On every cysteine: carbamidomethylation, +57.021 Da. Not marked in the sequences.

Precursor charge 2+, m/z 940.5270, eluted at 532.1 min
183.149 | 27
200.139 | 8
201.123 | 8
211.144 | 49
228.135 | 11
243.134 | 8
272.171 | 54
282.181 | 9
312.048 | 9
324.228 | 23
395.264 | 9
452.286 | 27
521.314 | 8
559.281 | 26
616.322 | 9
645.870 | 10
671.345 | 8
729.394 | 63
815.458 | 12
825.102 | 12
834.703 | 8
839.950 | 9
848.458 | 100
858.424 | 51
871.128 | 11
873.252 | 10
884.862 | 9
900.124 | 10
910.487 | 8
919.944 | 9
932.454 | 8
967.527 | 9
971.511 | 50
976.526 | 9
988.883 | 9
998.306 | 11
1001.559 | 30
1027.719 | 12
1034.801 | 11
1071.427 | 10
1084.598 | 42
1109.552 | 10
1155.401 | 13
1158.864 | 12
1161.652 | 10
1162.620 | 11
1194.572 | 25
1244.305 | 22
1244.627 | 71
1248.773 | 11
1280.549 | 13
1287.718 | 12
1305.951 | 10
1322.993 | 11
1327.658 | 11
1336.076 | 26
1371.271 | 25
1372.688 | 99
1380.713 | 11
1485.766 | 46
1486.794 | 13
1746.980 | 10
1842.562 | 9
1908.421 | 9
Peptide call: LAPLLQCLIEGLSAEPR (confidence 99%)
Calculated mass: 1879.0237 Da | Precursor error: +8.4 ppm | Explained intensity: 59% | Bonds covered: 11 of 16 | Organism: Homo sapiens
Peak labels:
m/z 848.458: y15++
m/z 1372.688: y12
m/z 1244.627: y11
m/z 729.394: y7
m/z 272.171: y2
m/z 858.424: y8
m/z 971.511: y9
m/z 211.144: int PL
m/z 1485.766: y13
m/z 1084.598: y10
m/z 452.286: int PLLQ
m/z 183.149: int PL-CO
m/z 559.281: y5
m/z 324.228: int PLL
m/z 282.181: b3
m/z 395.264: b4
m/z 839.950: y15-NH3++
m/z 243.134: int IE
m/z 201.123: int LS

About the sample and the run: The origin of the sample is Homo sapiens. Sample conditions: material: cell lysate tryptic digest; method: 1D RP UHPLC-MS/MS, 600 min gradient. Fragmented by HCD.